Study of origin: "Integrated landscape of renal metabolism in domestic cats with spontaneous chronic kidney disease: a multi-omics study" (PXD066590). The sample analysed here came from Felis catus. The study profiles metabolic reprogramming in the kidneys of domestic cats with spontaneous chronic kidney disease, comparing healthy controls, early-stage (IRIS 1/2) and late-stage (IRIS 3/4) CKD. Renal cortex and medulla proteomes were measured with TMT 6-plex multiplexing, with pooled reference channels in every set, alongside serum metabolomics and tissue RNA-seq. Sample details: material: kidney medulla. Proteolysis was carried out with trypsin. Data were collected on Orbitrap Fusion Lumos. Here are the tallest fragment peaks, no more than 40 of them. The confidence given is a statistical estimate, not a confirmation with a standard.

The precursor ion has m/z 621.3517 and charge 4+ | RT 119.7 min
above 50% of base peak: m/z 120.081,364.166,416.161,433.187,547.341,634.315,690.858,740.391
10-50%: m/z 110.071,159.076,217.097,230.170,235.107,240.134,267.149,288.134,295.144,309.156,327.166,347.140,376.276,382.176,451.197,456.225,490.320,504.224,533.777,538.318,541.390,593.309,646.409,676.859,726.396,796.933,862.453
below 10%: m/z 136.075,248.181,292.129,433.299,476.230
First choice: [TMT6plex]-ELRDHADSNIVIMLVGNK[TMT6plex], high
Mods: a TMT 6/10/11-plex tag on the N-terminus and a TMT 6/10/11-plex tag on K18
Elemental formula: C102[13C]8H186N28[15N]2O32S
Calculated monoisotopic mass: 2481.3779 Da
Mass error: -0.1 ppm
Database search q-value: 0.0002
Measured neutral mass: 2481.378 Da
Fragment assignments: 376.276 -> y1 | 490.320 -> y2 | 547.341 -> y3 | 646.409 -> y4 | 533.777 -> b7++ | 634.315 -> b9++ | 690.858 -> b10++ | 740.391 -> b11++ | 796.933 -> b12++ | 862.453 -> b13++ | 726.396 -> b4-NH3 | 110.071 -> H immonium | 230.170 -> intact tag